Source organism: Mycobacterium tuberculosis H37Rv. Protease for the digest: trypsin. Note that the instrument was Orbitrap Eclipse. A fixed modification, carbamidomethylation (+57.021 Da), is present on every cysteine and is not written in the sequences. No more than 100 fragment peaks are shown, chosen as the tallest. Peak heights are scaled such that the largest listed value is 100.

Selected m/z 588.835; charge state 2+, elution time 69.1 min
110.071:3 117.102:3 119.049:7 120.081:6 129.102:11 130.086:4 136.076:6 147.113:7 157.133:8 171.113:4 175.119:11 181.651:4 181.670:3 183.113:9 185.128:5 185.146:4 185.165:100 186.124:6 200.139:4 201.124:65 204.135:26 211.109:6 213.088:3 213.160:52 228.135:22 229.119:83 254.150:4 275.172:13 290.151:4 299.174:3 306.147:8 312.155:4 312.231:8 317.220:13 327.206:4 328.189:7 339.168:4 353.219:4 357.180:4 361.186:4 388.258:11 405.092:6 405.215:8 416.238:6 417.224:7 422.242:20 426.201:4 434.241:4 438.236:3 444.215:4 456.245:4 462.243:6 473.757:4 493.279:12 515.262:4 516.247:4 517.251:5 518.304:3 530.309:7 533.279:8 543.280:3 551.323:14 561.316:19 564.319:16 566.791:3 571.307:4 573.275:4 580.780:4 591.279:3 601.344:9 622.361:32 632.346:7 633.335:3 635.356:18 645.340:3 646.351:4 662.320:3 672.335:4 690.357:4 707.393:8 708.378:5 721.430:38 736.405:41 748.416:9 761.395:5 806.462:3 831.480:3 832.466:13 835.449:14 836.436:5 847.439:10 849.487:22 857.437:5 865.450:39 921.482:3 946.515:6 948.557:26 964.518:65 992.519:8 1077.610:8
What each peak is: y1 +K at 147.113, y2 +G at 204.135, y3 +A at 275.172, y4 +F at 422.242, y5 +A at 493.279, y6 +A at 564.319, y7 +A at 635.356, y8 +T at 736.405, y9 +E at 865.450, y10 +V at 964.518, y11 +I at 1077.610, b2 +VI at 213.160, b3 +V at 312.231, y1-H2O at 129.102, y1-NH3 at 130.086, y2-H2O at 186.124, y4-NH3 at 405.215, y9-H2O at 847.439, y10-H2O at 946.515, y10-H2O++ at 473.757, a2 at 185.165, int. AAF at 290.151, imm F at 120.081
Top candidate: VIVETAAAFAGK (99%)
Mods: none
Molecular formula: C54H89N13O16
Bonds covered: 11 of 11
Species: Mycobacterium tuberculosis
Precursor neutral mass: 1175.655 Da
Residues the ladder does not order: none